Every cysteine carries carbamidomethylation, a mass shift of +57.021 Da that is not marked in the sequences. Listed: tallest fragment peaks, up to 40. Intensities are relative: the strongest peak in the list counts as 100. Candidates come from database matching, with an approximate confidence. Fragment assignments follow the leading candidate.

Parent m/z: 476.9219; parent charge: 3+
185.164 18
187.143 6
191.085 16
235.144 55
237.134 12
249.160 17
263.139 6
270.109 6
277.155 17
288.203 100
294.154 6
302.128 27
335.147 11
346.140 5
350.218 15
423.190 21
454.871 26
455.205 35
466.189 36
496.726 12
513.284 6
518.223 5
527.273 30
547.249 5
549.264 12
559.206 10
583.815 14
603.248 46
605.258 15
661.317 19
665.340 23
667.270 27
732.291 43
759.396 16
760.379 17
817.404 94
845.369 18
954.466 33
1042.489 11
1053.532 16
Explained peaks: y(2) +LR (288.203) | y(5) +Q(deam)ED (661.317) | y(6) +V (760.379) | y(7) +G (817.404) | y(8) +H (954.466) | y(9) +V (1053.532) | y(9)^2 (527.273) | y(10)^2 +I (583.815) | y(11)^2 +Y (665.340) | b(2) +VY (263.139) | a(2) (235.144) | VH internal (237.134) | YI-CO internal (249.160) | YI internal (277.155) | VHG internal (294.154) | IVH internal (350.218) | YIVH internal (513.284)
Likeliest peptide: VYIVHGVQ(deam)EDLR
Confidence: 99%
Not ruled out: none
PTMs: deamidation on Q8
Calculated mass: 1427.7409 Da
Error: +2.1 ppm
Source protein: Exosome complex component RRP42 (EXOSC7, Q15024)
Position in protein: 12-23
Taxon: Homo sapiens

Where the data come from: Sample species: Homo sapiens. The sample: run type: fraction series; material: cell lysate tryptic digest; method: 2D SCX-RP UHPLC-MS/MS, long gradients; fraction: SCX 50 mM salt step. Digestion of the proteins employed trypsin. Peptide fragmentation: HCD.